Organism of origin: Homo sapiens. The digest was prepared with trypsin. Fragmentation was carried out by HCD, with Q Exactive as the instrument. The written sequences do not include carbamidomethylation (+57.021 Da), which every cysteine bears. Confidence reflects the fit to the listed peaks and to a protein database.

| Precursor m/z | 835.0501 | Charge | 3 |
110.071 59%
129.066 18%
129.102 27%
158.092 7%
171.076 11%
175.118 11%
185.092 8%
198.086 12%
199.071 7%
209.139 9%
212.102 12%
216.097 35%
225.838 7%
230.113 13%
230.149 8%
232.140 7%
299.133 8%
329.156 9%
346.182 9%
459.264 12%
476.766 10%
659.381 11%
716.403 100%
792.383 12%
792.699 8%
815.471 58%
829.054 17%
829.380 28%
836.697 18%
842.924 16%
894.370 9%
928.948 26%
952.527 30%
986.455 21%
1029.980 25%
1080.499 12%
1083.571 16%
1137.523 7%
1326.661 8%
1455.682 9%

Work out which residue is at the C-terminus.
Arginine, symbol R.

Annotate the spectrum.
175.118: y1
232.140: y2
346.182: y3
459.264: y4
659.381: y6
716.403: y7
815.471: y8
952.527: y9
476.766: y9²⁺
1083.571: y10
1326.661: y12
1455.682: y13
842.924: y15²⁺
928.948: y17²⁺
986.455: y18²⁺
1029.980: y19²⁺
1080.499: y20²⁺
1137.523: y21²⁺
129.066: b2
230.113: b3
894.370: b17²⁺
158.092: y1-NH3
329.156: y3-NH3
212.102: b3-H2O
829.054: prec-H2O³⁺
829.380: prec-NH3³⁺
198.086: internal-TN-H2O
216.097: internal-TN
230.149: internal-TK
110.071: imm. H

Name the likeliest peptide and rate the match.
  GATNTSN(+0.98)GDTKENEMHVGSLLNGR, 99%

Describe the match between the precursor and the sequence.
The calculated value is m/z 835.0541, and the resulting error is -4.8 ppm.

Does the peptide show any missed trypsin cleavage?
1 missed: after K11.

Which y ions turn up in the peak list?
y1, y2, y3, y4, y6, y7, y8, y9, y10, y12, y13, y15, y17, y18, y19, y20 and y21.